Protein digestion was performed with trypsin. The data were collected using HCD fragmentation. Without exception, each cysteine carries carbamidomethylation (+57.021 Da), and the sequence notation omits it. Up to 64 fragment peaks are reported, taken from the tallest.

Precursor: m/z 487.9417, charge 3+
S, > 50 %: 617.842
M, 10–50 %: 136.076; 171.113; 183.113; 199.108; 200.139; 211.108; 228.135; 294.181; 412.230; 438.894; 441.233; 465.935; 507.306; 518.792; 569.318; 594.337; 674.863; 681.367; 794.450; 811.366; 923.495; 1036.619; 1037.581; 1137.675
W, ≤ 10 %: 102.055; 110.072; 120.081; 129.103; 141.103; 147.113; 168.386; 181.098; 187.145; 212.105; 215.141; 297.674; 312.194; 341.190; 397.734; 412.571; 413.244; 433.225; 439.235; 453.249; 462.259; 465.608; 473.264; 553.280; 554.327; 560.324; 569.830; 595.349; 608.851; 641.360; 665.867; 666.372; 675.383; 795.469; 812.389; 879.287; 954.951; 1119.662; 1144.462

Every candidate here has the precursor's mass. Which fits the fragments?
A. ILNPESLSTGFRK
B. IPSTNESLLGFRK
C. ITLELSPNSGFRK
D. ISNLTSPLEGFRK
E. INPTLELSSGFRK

Choice E, INPTLELSSGFRK. The number of matched b and y ions is 3 for A, 3 for B, 6 for C, 3 for D and 15 for E.

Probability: 99%
Peak assignments: 102.055 = E immonium; 120.081 = F immonium; 129.103 = y1-H2O; 147.113 = y1; 171.113 = int PT-CO; 181.098 = int PT-H2O; 187.145 = int TL-CO; 199.108 = int PT; 200.139 = a2; 211.108 = b2-NH3; 212.105 = int NP; 215.141 = int TL; 228.135 = b2; 294.181 = int PTL-H2O; 297.674 = y5++; 312.194 = int PTL; 341.190 = y6++; 397.734 = y7++; 412.230 = y11+++; 441.233 = int PTLE; 453.249 = y8-H2O++; 462.259 = y8++; 507.306 = y4; 518.792 = y9++; 569.318 = y10++; 594.337 = y5; 617.842 = y11++; 665.867 = y12-H2O++; 674.863 = y12++; 681.367 = y6; 794.450 = y7; 923.495 = y8